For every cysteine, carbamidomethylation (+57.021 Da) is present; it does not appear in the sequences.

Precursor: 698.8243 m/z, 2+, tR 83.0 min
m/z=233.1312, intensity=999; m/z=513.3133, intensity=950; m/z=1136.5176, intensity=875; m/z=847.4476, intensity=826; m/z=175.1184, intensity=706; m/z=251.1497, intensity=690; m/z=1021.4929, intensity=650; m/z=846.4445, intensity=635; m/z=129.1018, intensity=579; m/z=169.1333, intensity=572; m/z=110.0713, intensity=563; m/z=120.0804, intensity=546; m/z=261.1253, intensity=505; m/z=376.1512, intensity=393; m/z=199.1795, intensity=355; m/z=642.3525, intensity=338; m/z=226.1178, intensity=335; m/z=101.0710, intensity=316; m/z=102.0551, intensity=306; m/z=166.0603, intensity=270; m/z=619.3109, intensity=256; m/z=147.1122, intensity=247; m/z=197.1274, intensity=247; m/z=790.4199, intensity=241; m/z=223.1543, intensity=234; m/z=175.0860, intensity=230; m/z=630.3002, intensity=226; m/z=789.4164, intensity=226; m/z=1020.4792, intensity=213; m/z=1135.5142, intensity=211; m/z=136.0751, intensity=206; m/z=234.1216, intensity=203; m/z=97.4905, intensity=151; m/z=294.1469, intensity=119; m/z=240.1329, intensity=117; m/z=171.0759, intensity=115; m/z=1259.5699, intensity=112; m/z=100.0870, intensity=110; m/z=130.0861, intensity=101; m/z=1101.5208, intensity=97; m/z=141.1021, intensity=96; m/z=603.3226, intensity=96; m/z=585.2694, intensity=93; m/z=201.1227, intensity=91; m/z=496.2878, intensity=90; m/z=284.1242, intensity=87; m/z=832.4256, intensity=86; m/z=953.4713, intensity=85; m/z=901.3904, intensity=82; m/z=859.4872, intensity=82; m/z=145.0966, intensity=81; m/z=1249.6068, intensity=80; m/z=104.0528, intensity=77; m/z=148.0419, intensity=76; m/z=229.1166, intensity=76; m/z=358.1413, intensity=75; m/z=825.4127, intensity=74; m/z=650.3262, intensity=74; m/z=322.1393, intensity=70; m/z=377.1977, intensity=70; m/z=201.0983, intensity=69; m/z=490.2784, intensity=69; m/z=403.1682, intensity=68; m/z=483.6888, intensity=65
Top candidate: M[+15.9949]IDKVFGVDDNQ, 95%
Formula: C59H93N15O22S; Theoretical neutral mass: 1395.6340 Da; Precursor error: +0.0 ppm; Explained intensity: 29%; Bonds covered: 6 of 11; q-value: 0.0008; Source protein: Centrosomal protein of 170 kDa (Cep170, Q6A065); Neutral mass: 1395.634 Da; Specificity: one end was not made by the enzyme; Order not fixed by the main ion series: K4-V5, F6-D9, N11-Q12
Ion assignments: 1249.6068 [y11], 261.1253 [b2], 376.1512 [b3], 603.3226 [b5], 1021.4929 [b9], 1136.5176 [b10], 197.1274 [b2-CH4SO], 358.1413 [b3-H2O], 233.1312 [a2], 101.0710 [immonium Q], 104.0528 [immonium M], 120.0804 [immonium F]

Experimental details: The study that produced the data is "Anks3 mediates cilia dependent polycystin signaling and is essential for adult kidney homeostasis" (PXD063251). Sample source (organism): Mus musculus. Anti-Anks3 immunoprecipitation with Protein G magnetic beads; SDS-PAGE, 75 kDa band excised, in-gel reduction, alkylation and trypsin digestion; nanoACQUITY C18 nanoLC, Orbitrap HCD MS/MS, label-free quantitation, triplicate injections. Conditions of this sample: strain: Pkd1 flox/flox; Pax8rtTA; TetOCre; material: primary kidney cell culture; extract: anti-Anks3 immunoprecipitate, 75 kDa gel band. Digestion enzyme: trypsin. Run on Q Exactive Plus.